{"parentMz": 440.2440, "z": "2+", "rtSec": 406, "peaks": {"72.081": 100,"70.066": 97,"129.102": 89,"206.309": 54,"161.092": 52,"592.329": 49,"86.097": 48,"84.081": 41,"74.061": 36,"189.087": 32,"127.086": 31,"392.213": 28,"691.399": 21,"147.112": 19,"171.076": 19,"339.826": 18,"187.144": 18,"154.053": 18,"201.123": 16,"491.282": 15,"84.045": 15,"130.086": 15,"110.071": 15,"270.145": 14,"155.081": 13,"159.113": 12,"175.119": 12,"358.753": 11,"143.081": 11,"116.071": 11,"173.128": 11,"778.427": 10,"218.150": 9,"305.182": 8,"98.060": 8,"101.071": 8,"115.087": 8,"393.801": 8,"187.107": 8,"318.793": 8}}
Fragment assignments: y1 at 147.112; y2 at 218.150; y3 at 305.182; y5 at 491.282; y7 at 691.399; y8 at 778.427; b2 at 189.087; y1-H2O at 129.102; y1-NH3 at 130.086; y2-NH3 at 201.123; b2-H2O at 171.076; a1 at 74.061; a2 at 161.092; imm V at 72.081; imm K-NH3 at 84.081; imm L/I at 86.097
Candidates, best first: {"TSLSSVSAK": "very likely"}
Monoisotopic mass: 878.4709 Da | Precursor error: +2.9 ppm | Intensity explained: 52% | Protein: Immunoglobulin superfamily member 2 (Cd101, A0A0B4J1L8) | Protein positions: 4-12 | Measured neutral mass: 878.473 Da | Order not shown by the fragments: L3-S4, S5-V6

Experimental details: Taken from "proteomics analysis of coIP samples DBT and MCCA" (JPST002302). Species of origin: Mus musculus. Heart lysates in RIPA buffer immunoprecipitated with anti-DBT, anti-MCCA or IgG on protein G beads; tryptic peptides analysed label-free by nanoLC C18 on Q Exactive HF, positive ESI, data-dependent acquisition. The protein sample was treated with trypsin for digestion. Ions fragmented via HCD.